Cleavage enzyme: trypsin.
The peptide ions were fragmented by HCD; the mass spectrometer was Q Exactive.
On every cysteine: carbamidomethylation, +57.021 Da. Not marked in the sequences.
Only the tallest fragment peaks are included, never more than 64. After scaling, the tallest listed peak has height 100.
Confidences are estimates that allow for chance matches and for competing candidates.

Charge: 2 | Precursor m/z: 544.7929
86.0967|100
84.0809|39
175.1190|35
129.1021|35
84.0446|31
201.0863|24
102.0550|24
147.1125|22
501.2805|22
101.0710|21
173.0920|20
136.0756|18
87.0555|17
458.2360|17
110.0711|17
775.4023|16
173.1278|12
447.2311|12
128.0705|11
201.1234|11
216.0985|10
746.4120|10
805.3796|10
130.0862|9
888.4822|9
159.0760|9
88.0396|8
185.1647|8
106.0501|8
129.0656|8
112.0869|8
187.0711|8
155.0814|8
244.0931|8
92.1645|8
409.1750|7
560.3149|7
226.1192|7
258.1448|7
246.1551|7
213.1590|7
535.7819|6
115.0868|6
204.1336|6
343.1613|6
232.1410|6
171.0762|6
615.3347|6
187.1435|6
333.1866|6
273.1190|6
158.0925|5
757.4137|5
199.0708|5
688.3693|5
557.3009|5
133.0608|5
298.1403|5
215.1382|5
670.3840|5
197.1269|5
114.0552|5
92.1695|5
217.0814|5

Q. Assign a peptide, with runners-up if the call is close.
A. AELSQNISAR (99%)

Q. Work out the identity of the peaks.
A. L/I immonium (86.0967); y1+ (175.1190); E-H2O immonium (84.0446); b2+ (201.0863); E immonium (102.0550); Q immonium (101.0710); a2+ (173.0920); N immonium (87.0555); y7+ (775.4023); y8+ (888.4822); R-NH3 immonium (112.0869); y5+ (560.3149); y2+ (246.1551); parent-H2O++ (535.7819); y3+ (333.1866); y1-NH3+ (158.0925); y6+ (688.3693)

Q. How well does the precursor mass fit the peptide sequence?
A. Error +8.3 ppm vs. calculated m/z 544.7884.

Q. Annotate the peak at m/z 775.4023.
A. mz=775.4023; ion=y7+; description=the last 7 residues (SQNISAR), charge 1+